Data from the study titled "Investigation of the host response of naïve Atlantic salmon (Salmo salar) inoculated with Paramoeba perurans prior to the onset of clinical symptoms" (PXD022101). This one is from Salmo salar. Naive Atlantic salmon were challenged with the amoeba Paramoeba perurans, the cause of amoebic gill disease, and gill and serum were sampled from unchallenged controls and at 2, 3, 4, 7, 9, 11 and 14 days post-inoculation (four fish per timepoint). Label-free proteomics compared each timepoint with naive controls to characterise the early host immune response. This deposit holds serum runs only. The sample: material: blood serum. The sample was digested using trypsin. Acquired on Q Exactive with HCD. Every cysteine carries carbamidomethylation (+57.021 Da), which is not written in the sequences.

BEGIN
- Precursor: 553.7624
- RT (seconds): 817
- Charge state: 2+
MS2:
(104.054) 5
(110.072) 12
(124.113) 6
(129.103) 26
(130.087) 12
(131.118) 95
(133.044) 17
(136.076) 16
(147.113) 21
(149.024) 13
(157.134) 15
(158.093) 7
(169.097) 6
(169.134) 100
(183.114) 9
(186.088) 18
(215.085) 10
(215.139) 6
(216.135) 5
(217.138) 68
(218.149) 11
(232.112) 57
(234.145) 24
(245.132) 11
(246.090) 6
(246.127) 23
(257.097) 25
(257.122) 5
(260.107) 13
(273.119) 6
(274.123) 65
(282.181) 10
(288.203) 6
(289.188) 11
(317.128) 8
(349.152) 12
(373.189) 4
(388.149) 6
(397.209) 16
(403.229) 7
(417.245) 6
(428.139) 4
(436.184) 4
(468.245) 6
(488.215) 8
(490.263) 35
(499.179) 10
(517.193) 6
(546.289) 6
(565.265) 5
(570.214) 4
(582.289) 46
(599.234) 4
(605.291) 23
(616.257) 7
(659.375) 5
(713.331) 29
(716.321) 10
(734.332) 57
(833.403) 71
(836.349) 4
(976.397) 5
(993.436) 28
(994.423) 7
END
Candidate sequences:
- ICVEDSNAAK [99%]
Modifications: only the fixed ones
Chemical formula: C44H75N13O18S
Calculated monoisotopic mass: 1105.5074 Da
Matched intensity: 38%
Bond coverage: 9 of 9
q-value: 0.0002
Protein match: Uncharacterized protein (LOC106570873, A0ABM3CXL7)
Residues: 2194-2203
Protein's organism: Salmo salar
Stretches of unproven order: none
Explained peaks: 147.113 -> y1 | 218.149 -> y2 | 289.188 -> y3 | 403.229 -> y4 | 490.263 -> y5 | 605.291 -> y6 | 734.332 -> y7 | 833.403 -> y8 | 993.436 -> y9 | 274.123 -> b2 | 373.189 -> b3 | 129.103 -> y1-H2O | 130.087 -> y1-NH3 | 716.321 -> y7-H2O | 976.397 -> y9-NH3 | 488.215 -> y9-H2O++ | 246.127 -> a2 | 273.119 -> SNA internal | 388.149 -> DSNA internal | 133.044 -> C(cam) immonium